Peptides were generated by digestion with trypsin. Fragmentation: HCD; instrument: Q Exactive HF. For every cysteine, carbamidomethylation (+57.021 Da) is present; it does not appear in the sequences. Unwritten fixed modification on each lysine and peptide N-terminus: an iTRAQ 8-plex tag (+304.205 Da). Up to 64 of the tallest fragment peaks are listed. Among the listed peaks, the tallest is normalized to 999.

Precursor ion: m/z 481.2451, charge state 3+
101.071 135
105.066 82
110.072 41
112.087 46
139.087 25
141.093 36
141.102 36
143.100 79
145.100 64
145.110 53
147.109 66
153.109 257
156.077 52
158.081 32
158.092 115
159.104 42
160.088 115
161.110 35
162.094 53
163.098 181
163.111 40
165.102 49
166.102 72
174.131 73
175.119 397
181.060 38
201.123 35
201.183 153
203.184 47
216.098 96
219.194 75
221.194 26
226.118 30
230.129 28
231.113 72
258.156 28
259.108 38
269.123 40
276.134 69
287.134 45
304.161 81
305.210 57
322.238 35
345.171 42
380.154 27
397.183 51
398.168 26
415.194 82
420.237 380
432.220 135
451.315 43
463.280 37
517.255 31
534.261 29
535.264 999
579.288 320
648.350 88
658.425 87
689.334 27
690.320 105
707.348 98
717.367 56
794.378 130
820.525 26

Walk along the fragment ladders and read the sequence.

Precursor (3+) at m/z 481.2451: neutral mass 1440.713 Da.

Take water plus a proton (19.018) as the start and read the y series from the C-terminus:
y1 175.119: +156.101 = R
y2 304.161: +129.042 = E
y3 432.220: +128.059 = Q
y4 579.288: +147.068 = F
y5 707.348: +128.060 = Q
y6 794.378: +87.030 = S
What is left from the last y ion to MH+: 647.34 = a gap that this step does not resolve

b ions, from the N-terminus, starting at a proton (1.007):
b1 420.237: +419.230 = D with the terminal +304.21
b2 535.264: +115.027 = D
b3 648.350: +113.086 = L/I

Matched to DDLSQFQER, 1440.715 Da calc. These steps cannot tell L from I.

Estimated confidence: very high
Peak annotations:
- 175.119: y1
- 304.161: y2
- 432.220: y3
- 579.288: y4
- 707.348: y5
- 794.378: y6
- 420.237: b1
- 535.264: b2
- 648.350: b3
- 158.092: y1-17
- 287.134: y2-17
- 415.194: y3-17
- 689.334: y5-18
- 690.320: y5-17
- 345.171: y5-18(2+)
- 517.255: b2-18
- 717.367: b4-18
- 201.123: int LS
- 216.098: int SQ
- 276.134: int QF
- 101.071: immonium Q
- 112.087: immonium R-17
- 305.210: intact tag